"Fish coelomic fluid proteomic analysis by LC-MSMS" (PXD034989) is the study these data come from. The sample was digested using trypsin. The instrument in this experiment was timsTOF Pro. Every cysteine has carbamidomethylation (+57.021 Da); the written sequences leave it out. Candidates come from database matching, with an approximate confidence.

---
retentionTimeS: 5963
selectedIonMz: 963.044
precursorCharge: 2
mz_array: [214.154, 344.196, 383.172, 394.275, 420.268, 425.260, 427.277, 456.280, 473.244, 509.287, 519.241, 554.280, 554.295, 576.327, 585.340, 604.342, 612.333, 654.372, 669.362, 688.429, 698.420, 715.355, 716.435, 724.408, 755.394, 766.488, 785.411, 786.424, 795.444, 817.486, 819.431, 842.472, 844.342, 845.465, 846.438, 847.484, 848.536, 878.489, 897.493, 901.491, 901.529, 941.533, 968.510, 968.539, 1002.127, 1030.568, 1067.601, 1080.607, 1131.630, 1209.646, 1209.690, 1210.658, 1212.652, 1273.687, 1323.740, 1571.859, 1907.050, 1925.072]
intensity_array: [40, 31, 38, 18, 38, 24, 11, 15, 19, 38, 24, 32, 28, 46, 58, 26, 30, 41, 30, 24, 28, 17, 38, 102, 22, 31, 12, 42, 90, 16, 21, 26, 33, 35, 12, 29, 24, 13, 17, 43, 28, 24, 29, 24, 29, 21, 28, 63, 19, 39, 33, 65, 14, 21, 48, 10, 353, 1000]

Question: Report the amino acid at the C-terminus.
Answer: R = arginine.

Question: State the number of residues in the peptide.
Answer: The peptide has 17 residues.

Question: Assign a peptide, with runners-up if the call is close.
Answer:
1) QILTFIEIATAAVEHIR - 99%

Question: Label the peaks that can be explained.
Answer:
| m/z | ion |
|---|---|
| 1925.072 | prec |
| 724.408 | y6 |
| 795.444 | y7 |
| 1080.607 | y10 |
| 585.340 | b5-H2O |
| 214.154 | a2 |
| 1209.646 | y11 |
| 716.435 | b6 |
| 845.465 | b7 |
| 554.295 | y4 |
| 698.420 | b6-H2O |
| 842.472 | y15++ |
| 425.260 | y3 |
| 941.533 | b8-NH3 |
| 456.280 | b4 |
| 878.489 | y8-H2O |